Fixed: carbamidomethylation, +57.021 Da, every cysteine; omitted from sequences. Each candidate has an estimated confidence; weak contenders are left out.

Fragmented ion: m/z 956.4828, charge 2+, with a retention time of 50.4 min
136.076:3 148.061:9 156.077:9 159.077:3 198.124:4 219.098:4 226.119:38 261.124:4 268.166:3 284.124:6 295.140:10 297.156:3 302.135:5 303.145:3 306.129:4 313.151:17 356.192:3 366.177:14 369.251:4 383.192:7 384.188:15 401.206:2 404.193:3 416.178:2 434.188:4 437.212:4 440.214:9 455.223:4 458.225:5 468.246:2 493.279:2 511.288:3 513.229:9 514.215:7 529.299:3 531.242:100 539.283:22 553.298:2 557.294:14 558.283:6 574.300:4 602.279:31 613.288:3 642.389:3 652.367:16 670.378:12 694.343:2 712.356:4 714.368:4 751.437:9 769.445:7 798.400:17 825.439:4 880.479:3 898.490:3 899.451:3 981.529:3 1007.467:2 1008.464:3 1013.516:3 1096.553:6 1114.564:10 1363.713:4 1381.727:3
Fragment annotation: 148.061 -> y1 +E, 219.098 -> y2 +A, 306.129 -> y3 +S, 434.188 -> y4 +Q, 531.242 -> y5 +P, 602.279 -> y6 +A, 798.400 -> y8 +PV, 899.451 -> y9 +T, 302.135 -> b3 +EAT, 401.206 -> b4 +V, 458.225 -> b5 +G, 557.294 -> b6 +V, 670.378 -> b7 +I, 769.445 -> b8 +V, 898.490 -> b9 +E, 1013.516 -> b10 +D, 1114.564 -> b11 +T, 1381.727 -> b14 +PVA, 416.178 -> y4-H2O, 513.229 -> y5-H2O, 514.215 -> y5-NH3, 284.124 -> b3-H2O, 383.192 -> b4-H2O, 440.214 -> b5-H2O, 539.283 -> b6-H2O, 652.367 -> b7-H2O, 751.437 -> b8-H2O, 880.479 -> b9-H2O, 1096.553 -> b11-H2O, 1363.713 -> b14-H2O, 529.299 -> a6, 642.389 -> a7, 159.077 -> int. SA, 198.124 -> int. PQ-CO, 226.119 -> int. PQ, 268.166 -> int. PVA, 295.140 -> int. PQS-H2O, 297.156 -> int. APQ, 313.151 -> int. PQS, 369.251 -> int. VGVI, 384.188 -> int. APQS, 493.279 -> int. PVAPQ
Peptide matches:
* EATVGVIVEDTPVAPQSAE, probability 0.99
Chemical formula: C82H134N20O32
Precursor error: +2.0 ppm
Intensity explained: 83%
Bond coverage: 15 of 18
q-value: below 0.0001
Protein match: Polyribonucleotide nucleotidyltransferase (pnp, Q7MYZ0)
Location: 691-709
Species: Photorhabdus laumondii
Observed mass: 1910.951 Da

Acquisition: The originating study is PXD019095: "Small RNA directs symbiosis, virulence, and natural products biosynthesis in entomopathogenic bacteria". Material from Photorhabdus laumondii was analysed. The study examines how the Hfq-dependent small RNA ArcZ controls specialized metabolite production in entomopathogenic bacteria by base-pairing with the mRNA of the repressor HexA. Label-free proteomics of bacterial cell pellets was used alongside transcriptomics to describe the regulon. Digest: trypsin. MS used: Q Exactive.